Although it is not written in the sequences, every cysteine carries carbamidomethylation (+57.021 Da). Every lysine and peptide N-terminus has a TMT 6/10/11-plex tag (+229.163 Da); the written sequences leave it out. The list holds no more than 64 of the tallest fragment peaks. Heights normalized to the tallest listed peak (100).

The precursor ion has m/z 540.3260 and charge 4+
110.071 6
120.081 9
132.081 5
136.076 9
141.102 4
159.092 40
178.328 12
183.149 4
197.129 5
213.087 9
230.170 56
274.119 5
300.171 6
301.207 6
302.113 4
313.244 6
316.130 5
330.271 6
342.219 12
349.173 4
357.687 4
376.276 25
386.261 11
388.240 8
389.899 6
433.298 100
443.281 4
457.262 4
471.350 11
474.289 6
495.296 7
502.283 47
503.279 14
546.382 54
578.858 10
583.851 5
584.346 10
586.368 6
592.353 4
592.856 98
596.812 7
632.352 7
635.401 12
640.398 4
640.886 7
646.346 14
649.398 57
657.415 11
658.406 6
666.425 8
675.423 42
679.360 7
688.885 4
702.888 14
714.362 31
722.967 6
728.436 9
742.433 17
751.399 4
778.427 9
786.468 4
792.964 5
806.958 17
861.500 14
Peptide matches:
1) ASNPDLKLWEIGK, probability 99%
Chemical formula: C91[13C]12H167N20[15N]3O26 | Monoisotopic mass: 2157.2766 Da | Mass error: -0.8 ppm | Explained intensity: 73% | Cleavages seen: 11 of 12 | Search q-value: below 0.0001 | Species: Homo sapiens | Residues whose order the peaks leave open: P4-D5
Fragment matches:
376.276 → y1
433.298 → y2
546.382 → y3
675.423 → y4
861.500 → y5
666.425 → y7^2
722.967 → y8^2
301.207 → b1
388.240 → b2
502.283 → b3
714.362 → b5
592.856 → b7^2
649.398 → b8^2
742.433 → b9^2
806.958 → b10^2
657.415 → y4-H2O
583.851 → b7-H2O^2
584.346 → b7-NH3^2
640.398 → b8-H2O^2
640.886 → b8-NH3^2
474.289 → a3
213.087 → int. PD
300.171 → int. LW
316.130 → int. WE
471.350 → int. LK
786.468 → int. KLWE
159.092 → imm(W)
230.170 → tag ion

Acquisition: The sample under study is from Homo sapiens. Cleavage enzyme: trypsin. Run on Orbitrap Fusion Lumos, fragmented with HCD.